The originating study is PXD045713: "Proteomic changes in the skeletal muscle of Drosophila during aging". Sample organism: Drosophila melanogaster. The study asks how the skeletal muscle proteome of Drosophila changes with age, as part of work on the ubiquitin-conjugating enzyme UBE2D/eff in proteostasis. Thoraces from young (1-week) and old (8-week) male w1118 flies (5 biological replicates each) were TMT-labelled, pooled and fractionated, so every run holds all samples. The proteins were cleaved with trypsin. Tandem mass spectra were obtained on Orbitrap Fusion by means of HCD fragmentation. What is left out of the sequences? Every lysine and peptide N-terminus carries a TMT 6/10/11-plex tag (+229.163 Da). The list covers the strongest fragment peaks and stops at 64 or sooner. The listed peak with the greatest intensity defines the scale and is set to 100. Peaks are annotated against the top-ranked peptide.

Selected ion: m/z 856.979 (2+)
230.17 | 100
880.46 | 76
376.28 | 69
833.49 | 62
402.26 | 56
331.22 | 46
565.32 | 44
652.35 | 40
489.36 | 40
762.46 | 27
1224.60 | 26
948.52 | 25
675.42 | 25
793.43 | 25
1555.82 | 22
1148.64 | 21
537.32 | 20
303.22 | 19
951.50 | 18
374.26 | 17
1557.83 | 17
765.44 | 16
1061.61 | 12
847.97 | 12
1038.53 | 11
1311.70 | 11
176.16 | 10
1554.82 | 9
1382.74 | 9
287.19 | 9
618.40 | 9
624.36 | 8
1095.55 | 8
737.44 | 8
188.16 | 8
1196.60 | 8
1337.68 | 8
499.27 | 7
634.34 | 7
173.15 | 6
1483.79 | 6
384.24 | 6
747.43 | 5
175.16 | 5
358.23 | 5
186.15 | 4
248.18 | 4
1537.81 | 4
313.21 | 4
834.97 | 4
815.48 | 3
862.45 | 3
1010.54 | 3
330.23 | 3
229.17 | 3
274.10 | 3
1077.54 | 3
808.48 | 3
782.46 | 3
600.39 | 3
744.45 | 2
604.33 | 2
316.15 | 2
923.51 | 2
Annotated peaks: 376.28 [y1 +K], 489.36 [y2 +I], 618.40 [y3 +E], 675.42 [y4 +G], 762.46 [y5 +S], 833.49 [y6 +A], 948.52 [y7 +D], 1061.61 [y8 +L], 1148.64 [y9 +S], 1311.70 [y10 +Y], 1382.74 [y11 +A], 331.22 [b1 +T], 402.26 [b2 +A], 565.32 [b3 +Y], 652.35 [b4 +S], 765.44 [b5 +L], 880.46 [b6 +D], 951.50 [b7 +A], 1038.53 [b8 +S], 1095.55 [b9 +G], 1224.60 [b10 +E], 1337.68 [b11 +I], 600.39 [y3-H2O], 744.45 [y5-H2O], 815.48 [y6-H2O], 384.24 [b2-H2O], 634.34 [b4-H2O], 747.43 [b5-H2O], 862.45 [b6-H2O], 1077.54 [b9-H2O], 303.22 [a1], 374.26 [a2], 537.32 [a3], 624.36 [a4], 737.44 [a5], 923.51 [a7], 1010.54 [a8], 1196.60 [a10], 847.97 [prec-H2O++], 274.10 [internal DAS], 316.15 [internal SLD], 230.17 [whole tag]
Proposed sequence: TAYSLDASGEIK (confidence 0.99)
Monoisotopic mass: 1711.9398 Da | Intensity explained: 85% | Cleavages seen: 11 of 11 | From protein: TEP1-F (Tep3, Q9NFV6) | Position in protein: 393-404 | Observed mass: 1711.943 Da | Order not fixed by the main ion series: none